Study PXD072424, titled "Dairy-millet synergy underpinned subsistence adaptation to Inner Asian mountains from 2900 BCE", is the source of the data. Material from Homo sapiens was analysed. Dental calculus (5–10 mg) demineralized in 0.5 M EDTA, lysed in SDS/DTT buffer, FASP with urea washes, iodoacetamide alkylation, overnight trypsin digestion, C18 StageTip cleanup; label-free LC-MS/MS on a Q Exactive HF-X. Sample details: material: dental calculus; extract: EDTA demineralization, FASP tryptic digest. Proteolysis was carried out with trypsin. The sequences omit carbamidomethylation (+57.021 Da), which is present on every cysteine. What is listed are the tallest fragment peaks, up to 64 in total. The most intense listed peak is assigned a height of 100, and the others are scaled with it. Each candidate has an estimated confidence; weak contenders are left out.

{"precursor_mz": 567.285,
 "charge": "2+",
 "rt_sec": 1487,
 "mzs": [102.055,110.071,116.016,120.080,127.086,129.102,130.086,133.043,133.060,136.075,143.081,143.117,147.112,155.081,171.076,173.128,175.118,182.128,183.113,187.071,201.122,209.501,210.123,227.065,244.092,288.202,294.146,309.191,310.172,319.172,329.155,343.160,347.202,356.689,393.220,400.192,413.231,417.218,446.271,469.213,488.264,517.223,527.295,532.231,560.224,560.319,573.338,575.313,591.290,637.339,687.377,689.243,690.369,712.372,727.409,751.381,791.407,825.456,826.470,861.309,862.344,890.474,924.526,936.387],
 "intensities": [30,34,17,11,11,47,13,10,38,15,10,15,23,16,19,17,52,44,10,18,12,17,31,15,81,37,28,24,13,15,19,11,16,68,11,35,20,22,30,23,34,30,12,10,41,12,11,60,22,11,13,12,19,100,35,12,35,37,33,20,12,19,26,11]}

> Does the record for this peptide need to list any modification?
Yes, it bears oxidation on M7.

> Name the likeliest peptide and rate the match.
DQVTVAM[+15.9949]TPR, high, 90%; or DQVTVAMTP[+15.9949]R, very low, 10%
These differ only in where the modification sits.

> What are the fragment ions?
y1 at 175.118; b2-NH3 at 227.065; b2 at 244.092; b3 at 343.160; y5-CH4SO at 527.295; y5 at 591.290; y7-CH4SO at 727.409; y7 at 791.407; y8-CH4SO at 826.470; y8 at 890.474

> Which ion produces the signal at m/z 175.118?
At m/z 175.118: y1, corresponding to the last residue (R), charge 1+.

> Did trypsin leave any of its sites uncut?
Missed sites: 0.

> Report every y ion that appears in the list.
y1, y5, y7 and y8.